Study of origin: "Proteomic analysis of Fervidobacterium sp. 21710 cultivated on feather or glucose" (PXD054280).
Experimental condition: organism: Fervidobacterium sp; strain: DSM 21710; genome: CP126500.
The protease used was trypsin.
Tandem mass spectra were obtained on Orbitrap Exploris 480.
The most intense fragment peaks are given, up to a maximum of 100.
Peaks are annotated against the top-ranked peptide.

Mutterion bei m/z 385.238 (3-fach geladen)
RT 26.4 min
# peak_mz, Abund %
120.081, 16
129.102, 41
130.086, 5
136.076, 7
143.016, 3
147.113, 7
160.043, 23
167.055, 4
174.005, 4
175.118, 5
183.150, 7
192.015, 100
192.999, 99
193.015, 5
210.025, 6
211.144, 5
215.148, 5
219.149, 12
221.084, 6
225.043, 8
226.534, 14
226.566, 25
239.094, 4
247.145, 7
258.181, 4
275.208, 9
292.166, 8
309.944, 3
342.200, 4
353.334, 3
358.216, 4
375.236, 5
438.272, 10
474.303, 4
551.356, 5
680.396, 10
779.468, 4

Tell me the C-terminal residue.
Lysine, i.e. K.

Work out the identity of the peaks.
147.113 -> y1 | 275.208 -> y2 | 438.272 -> y3 | 551.356 -> y4 | 680.396 -> y5 | 779.468 -> y6 | 375.236 -> b3 | 474.303 -> b4 | 129.102 -> y1-H2O | 130.086 -> y1-NH3 | 258.181 -> y2-NH3 | 211.144 -> b2-NH3 | 358.216 -> b3-NH3 | 120.081 -> F immonium | 136.076 -> Y immonium

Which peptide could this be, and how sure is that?
KVFVELYKK, secure, 99%

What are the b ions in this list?
b3 and b4.

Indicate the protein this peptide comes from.
Valine--tRNA ligase (valS, A0A172T2A4, Fervidobacterium pennivorans), residues 154 to 162; it is shared, with other genes numbering 2.